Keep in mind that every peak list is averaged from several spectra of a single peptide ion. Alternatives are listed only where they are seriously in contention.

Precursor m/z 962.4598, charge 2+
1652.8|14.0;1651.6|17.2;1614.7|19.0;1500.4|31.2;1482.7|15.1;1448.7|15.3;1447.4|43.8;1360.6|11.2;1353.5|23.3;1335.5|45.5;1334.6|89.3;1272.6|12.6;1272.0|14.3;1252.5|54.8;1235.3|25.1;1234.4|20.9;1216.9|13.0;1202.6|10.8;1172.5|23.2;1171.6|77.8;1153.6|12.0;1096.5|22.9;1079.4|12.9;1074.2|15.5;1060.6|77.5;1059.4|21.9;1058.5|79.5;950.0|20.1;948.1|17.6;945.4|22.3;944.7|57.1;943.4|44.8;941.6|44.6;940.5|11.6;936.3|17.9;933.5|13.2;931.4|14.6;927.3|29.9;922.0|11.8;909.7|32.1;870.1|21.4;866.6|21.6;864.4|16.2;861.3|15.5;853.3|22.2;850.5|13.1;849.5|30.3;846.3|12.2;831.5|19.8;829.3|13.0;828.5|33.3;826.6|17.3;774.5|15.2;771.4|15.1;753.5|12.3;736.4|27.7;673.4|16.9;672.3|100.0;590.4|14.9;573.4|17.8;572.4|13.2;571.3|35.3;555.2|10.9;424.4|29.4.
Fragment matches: 424.4 is y3 +NYK | 571.3 is y4 +F | 672.3 is y5 +T | 771.4 is y6 +V | 828.5 is y7 +G | 943.4 is y8 +D | 1058.5 is y9 +D | 1171.6 is y10 +L | 1334.6 is y11 +Y | 1447.4 is y12 +L | 1651.6 is y14 +GF | 826.6 is y14 2+ | 870.1 is y15 2+ +S | 590.4 is b6 | 866.6 is b8 +YL | 1096.5 is b10 +DD | 1252.5 is b12 +GV | 1353.5 is b13 +T | 1614.7 is b15 +FN | 573.4 is b6-NH3 | 736.4 is b7-NH3 | 1079.4 is b10-NH3 | 1234.4 is b12-H2O | 1482.7 is b14-H2O | 753.5 is b7 or y6-H2O | 1153.6 is b11 or y10-H2O | 673.4 is y5 13C | 1059.4 is y9 13C | 1172.5 is y10 13C | 1335.5 is y11 13C
Interpretation: NASGFLYLDDGVTFNYK, 99%
Mods: none | Molecular formula: C89H126N20O28 | Calculated monoisotopic mass: 1922.9050 Da | Protein match: Glucosidase 2 subunit alpha (gls2, Q9US55) | Position in protein: 822-838 | Order not fixed by the main ion series: N1-A2, G4-F5, Y16-K17

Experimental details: The sample was prepared from Schizosaccharomyces pombe. Fragmentation was carried out by CID. The fragment scans are low resolution (about ±0.5 m/z).